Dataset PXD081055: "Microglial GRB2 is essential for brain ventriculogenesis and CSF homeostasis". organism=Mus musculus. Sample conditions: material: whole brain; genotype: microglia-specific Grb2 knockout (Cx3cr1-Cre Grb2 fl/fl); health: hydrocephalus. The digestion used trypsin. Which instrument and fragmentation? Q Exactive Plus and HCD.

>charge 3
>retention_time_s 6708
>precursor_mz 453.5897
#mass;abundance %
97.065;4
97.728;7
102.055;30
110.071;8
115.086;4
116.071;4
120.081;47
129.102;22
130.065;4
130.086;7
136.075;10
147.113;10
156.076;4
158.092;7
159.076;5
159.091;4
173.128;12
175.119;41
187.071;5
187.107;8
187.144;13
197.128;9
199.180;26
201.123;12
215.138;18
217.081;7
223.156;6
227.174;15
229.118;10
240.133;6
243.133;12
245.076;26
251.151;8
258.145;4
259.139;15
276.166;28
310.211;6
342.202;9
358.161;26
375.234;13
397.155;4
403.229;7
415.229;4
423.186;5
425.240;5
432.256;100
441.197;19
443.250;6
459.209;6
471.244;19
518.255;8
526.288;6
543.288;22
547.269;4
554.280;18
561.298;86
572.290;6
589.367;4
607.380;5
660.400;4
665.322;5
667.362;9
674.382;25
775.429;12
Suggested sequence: LLDELTLEGVTR [confident, 99%]
Calculated mass: 1357.7453 Da
Mass error: +1.5 ppm
Explained intensity: 71%
Organism: Mus musculus
Neutral mass: 1357.747 Da
Peak assignments: 102.055 -> imm(E); 158.092 -> y1-NH3; 159.076 -> int EG-CO; 173.128 -> int VT-CO; 175.119 -> y1; 187.071 -> int EG; 187.144 -> int LT-CO; 197.128 -> int LT-H2O; 199.180 -> a2; 201.123 -> int VT; 215.138 -> int LT; 217.081 -> int DE-CO; 227.174 -> b2; 229.118 -> int LD; 240.133 -> int GVT-H2O; 243.133 -> int EL; 245.076 -> int DE; 258.145 -> int GVT; 259.139 -> y2-NH3; 276.166 -> y2; 342.202 -> b3; 358.161 -> int LDE; 375.234 -> y3; 415.229 -> y4-NH3; 432.256 -> y4; 443.250 -> a4; 459.209 -> int DELT; 471.244 -> b4; 543.288 -> y5-H2O; 561.298 -> y5; 667.362 -> b6-H2O; 674.382 -> y6; 775.429 -> y7